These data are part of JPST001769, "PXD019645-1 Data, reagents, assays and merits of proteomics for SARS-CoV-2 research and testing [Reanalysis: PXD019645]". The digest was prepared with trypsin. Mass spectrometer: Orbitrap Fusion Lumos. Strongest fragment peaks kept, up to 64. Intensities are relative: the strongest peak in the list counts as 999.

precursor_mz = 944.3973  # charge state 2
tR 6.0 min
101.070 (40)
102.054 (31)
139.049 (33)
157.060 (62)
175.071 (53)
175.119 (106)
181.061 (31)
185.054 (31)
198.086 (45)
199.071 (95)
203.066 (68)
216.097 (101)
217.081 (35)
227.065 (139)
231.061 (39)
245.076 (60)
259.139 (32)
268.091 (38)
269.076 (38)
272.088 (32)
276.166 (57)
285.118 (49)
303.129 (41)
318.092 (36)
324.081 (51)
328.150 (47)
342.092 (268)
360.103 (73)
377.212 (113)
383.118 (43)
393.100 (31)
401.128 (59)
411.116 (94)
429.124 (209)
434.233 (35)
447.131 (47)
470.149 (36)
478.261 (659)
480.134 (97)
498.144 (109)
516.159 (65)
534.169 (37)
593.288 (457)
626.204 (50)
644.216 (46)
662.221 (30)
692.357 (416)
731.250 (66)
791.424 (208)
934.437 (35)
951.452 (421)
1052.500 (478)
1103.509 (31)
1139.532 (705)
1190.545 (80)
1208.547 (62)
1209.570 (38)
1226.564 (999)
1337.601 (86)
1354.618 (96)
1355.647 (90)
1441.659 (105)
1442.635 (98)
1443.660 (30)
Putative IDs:
#1 EDDSSQSSTC(cam)VVDTTTR	very high
Calculated mass: 1886.7800 Da
Precursor error: +0.0 ppm
Explained intensity: 84%
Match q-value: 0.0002
Peak labels: 101.070 immonium Q, 102.054 a1, 157.060 int SS-H2O, 175.071 int SS, 175.119 y1, 185.054 int DS-H2O, 198.086 int SQ-H2O, 203.066 int DS, 216.097 int SQ, 217.081 a2, 227.065 b2-H2O, 231.061 int DD, 245.076 b2, 259.139 y2-NH3, 276.166 y2, 285.118 int SSQ-H2O, 303.129 int SSQ, 318.092 int DDS, 342.092 b3-H2O, 360.103 b3, 377.212 y3, 429.124 b4-H2O, 447.131 b4, 478.261 y4, 516.159 b5-H2O, 534.169 b5, 593.288 y5, 644.216 b6-H2O, 662.221 b6, 692.357 y6, 731.250 b7-H2O, 791.424 y7, 934.437 y8-NH3, 951.452 y8, 1052.500 y9, 1139.532 y10, 1208.547 y11-H2O, 1226.564 y11, 1337.601 y12-NH3, 1354.618 y12, 1441.659 y13